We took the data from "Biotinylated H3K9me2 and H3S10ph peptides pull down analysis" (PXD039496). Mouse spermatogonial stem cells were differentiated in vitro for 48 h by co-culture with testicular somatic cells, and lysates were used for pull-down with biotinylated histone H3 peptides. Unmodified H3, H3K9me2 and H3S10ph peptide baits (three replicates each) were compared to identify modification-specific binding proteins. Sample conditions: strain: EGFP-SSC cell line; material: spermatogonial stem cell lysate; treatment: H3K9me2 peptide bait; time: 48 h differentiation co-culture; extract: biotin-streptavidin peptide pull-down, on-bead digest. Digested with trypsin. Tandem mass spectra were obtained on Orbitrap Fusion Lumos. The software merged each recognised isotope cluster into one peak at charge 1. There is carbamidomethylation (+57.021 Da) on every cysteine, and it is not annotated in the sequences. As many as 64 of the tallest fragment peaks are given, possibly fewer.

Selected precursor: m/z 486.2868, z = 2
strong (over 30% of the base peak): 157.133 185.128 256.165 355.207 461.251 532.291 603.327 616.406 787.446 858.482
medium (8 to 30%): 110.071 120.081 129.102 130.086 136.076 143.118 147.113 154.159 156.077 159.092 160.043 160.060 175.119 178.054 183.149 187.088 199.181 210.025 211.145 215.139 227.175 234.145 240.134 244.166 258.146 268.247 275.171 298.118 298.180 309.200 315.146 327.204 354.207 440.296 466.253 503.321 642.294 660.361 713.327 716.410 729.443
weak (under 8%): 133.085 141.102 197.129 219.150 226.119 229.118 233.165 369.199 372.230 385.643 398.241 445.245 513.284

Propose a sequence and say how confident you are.
LAALAAWQK
Confidence: almost certain, 99%

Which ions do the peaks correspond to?
185.128: b2 | 157.133: a2 | 256.165: b3 | 603.327: y5 | 787.446: y7 | 461.251: y3 | 532.291: y4 | 858.482: y8 | 159.092: imm(W) | 129.102: y1-H2O | 258.146: y2-NH3 | 327.204: int. AALA | 716.410: y6 | 275.171: y2 | 315.146: int. WQ | 147.113: y1 | 130.086: y1-NH3

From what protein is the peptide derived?
Nucleolar protein 8 (Nol8, Q3UHX0), residues 744 to 752.